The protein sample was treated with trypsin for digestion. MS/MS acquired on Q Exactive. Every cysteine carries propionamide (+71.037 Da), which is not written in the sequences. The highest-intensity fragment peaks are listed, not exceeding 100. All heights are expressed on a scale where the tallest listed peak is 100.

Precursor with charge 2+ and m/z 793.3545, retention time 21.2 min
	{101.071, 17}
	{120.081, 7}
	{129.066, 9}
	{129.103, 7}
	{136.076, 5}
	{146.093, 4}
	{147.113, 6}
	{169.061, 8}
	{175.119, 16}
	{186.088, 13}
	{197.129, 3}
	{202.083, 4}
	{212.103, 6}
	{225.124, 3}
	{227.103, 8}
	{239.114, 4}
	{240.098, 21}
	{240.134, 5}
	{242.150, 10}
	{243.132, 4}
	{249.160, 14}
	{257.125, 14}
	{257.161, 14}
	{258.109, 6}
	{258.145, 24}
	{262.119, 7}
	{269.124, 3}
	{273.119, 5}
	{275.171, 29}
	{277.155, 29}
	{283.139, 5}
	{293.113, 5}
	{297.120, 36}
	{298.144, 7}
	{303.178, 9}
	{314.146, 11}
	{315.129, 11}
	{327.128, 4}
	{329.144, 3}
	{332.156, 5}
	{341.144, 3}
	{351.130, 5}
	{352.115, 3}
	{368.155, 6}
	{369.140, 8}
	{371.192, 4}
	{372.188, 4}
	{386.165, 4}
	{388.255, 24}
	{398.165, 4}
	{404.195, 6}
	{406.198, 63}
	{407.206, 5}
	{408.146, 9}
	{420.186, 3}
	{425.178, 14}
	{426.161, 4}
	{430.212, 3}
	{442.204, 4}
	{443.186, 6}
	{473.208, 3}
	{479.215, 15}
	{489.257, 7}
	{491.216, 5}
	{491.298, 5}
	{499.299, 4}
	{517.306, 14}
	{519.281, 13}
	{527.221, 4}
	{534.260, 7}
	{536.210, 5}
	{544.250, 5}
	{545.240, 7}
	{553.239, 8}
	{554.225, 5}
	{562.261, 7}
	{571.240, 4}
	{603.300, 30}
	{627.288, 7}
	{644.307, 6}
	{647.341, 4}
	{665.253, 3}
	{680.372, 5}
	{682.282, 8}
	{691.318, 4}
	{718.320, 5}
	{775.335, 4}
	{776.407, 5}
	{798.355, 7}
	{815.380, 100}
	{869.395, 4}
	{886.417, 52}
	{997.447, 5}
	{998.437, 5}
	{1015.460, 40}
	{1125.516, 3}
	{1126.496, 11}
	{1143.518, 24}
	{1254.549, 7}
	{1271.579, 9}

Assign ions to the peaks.
101.071 = imm Q; 169.061 = b2-18; 175.119 = y1; 186.088 = int(GQ); 240.098 = int(QE-18); 257.125 = int(QQ); 258.109 = int(QE); 297.120 = b3-18; 303.178 = y2; 314.146 = int(GQQ); 315.129 = b3; 327.128 = int(PDN); 329.144 = int(QEA); 368.155 = int(QQE-18); 386.165 = int(QQE); 398.165 = int(APDN); 425.178 = b4-18; 426.161 = b4-17; 442.204 = int(GQQQ); 443.186 = b4; 489.257 = y3; 553.239 = b5-18; 554.225 = b5-17; 603.300 = y4; 627.288 = y10-18(2+); 682.282 = b6-18; 691.318 = y11-18(2+); 798.355 = y6-17; 815.380 = y6; 869.395 = y7-17; 886.417 = y7; 997.447 = y8-18; 998.437 = y8-17; 1015.460 = y8; 1125.516 = y9-18; 1126.496 = y9-17; 1143.518 = y9; 1254.549 = y10-17; 1271.579 = y10

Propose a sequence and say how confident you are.
EGQQQEAPDNWQR
Certainty: high, 99%

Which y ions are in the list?
y1, y2, y3, y4, y6, y7, y8, y9 and y10.

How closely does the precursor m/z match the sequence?
Using the theoretical m/z of 793.3531, one obtains an error of +1.7 ppm.

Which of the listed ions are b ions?
b3 and b4.

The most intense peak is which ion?
m/z 815.380 corresponds to y6, i.e. the last 6 residues (PDNWQR), charge 1+.